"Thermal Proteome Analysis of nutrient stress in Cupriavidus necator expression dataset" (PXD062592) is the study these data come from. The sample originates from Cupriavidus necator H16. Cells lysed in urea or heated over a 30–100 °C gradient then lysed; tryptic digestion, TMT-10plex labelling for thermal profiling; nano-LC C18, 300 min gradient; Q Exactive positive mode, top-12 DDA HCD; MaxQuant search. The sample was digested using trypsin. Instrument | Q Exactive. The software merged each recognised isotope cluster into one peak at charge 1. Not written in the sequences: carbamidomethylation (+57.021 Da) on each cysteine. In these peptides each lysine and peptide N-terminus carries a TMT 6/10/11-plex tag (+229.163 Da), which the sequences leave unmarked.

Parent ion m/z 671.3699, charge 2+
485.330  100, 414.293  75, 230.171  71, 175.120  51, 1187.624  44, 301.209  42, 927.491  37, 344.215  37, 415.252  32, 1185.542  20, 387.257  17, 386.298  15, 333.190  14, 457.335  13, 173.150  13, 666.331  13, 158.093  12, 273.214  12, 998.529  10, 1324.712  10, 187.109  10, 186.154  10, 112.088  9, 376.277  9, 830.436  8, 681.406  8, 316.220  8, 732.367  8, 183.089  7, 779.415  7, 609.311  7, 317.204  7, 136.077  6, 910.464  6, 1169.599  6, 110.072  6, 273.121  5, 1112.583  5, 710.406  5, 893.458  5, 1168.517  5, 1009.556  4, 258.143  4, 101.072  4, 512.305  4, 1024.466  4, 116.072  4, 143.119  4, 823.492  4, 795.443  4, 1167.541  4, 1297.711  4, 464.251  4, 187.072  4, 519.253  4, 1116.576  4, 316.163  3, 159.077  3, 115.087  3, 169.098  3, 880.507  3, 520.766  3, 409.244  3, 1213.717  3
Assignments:
- 175.120: y1
- 333.190: y3
- 519.253: y5
- 830.436: y8
- 927.491: y9
- 464.251: y9(2+)
- 998.529: y10
- 344.215: b1
- 415.252: b2
- 512.305: b3
- 710.406: b5
- 823.492: b6
- 880.507: b7
- 1009.556: b8
- 158.093: y1-NH3
- 316.163: y3-NH3
- 910.464: y9-NH3
- 316.220: a1
- 387.257: a2
- 409.244: internal-PPTL
- 112.088: immonium R-NH3
- 230.171: cleaved tag
Proposed peptide: NAPPTLGEGTR, probability 0.99
Modifications: only the fixed ones; Elemental formula: C54[13C]4H97N16[15N]O19; Calculated monoisotopic mass: 1340.7251 Da; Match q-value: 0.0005; Protein's organism: Cupriavidus necator